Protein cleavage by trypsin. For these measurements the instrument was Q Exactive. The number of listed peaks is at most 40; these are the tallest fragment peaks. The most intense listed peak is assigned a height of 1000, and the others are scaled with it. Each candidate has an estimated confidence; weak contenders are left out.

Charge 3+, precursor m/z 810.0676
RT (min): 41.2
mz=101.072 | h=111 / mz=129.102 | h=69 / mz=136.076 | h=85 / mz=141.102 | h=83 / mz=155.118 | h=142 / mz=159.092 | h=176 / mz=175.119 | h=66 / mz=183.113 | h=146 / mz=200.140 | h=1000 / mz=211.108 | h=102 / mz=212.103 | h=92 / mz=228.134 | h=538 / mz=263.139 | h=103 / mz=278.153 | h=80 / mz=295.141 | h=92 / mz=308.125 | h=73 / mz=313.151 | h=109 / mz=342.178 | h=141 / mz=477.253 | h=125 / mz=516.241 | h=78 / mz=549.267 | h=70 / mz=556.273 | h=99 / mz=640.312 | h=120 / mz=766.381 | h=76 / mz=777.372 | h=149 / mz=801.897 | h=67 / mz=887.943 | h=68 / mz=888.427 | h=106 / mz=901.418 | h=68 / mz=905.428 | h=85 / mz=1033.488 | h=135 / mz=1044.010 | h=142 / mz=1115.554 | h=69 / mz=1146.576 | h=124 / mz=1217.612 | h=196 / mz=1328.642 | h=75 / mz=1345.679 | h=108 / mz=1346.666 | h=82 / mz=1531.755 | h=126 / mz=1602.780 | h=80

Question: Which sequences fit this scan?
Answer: NINPSQTAAWQALQQHYAQMK
Confidence: very high, 99%

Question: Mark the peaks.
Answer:
mz,ion
101.072,imm. Q
129.102,y1-H2O
136.076,imm. Y
159.092,imm. W
200.140,a2
211.108,b2-NH3
212.103,NP internal
228.134,b2
278.153,y2
295.141,PSQ-H2O internal
313.151,PSQ internal
342.178,b3
477.253,y4
556.273,PSQTAA internal
640.312,y5
766.381,y12^2
777.372,y6
801.897,y13^2
887.943,y15^2
905.428,y7
1033.488,y8
1044.010,y18^2
1146.576,y9
1217.612,y10
1328.642,y11-NH3
1345.679,y11
1531.755,y12
1602.780,y13

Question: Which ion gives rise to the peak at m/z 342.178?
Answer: The peak at m/z 342.178 is b3: the first 3 residues (NIN), charge 1+.

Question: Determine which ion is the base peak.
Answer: The peak at m/z 200.140 is assigned to a2, which represents the first 2 residues (NI), charge 1+, minus CO.

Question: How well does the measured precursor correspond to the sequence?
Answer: The calculated m/z equals 810.0657; accordingly, the error equals +2.3 ppm.